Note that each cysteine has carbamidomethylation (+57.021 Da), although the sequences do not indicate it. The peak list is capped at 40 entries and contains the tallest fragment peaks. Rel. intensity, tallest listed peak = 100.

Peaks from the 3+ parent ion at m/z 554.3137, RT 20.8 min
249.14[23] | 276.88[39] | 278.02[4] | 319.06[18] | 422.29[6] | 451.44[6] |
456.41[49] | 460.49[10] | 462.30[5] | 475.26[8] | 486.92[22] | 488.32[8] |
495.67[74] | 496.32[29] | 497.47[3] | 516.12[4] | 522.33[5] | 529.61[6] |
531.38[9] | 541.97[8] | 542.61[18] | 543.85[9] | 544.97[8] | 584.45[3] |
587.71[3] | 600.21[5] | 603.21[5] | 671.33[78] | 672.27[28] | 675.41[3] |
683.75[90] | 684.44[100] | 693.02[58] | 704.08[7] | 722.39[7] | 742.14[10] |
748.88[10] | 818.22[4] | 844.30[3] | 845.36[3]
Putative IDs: {"YLPILAATNTQGVTAK": "almost certain"}
PTMs: none
Theoretical neutral mass: 1659.9196 Da
Precursor error: -0.2 ppm
Explained intensity: 48%
Bond coverage: 11 of 15
Observed mass: 1659.919 Da
Order not fixed by the main ion series: Y1-L2, P3-I4, G12-V13, A15-K16
Fragment matches:
319.06,y3
475.26,y5
603.21,y6
704.08,y7
818.22,y8
460.49,y9^2
495.67,y10^2
531.38,y11^2
587.71,y12^2
693.02,y14^2
276.88,b2
486.92,b4
600.21,b5
742.14,b7
422.29,b8^2
529.61,b10^2
722.39,b14^2
683.75,y14-18^2

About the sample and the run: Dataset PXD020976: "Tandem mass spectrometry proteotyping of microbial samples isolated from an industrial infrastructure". Digestion of the proteins employed trypsin. Instrument for these spectra: LTQ Orbitrap. The fragment scans are low resolution (about ±0.5 m/z).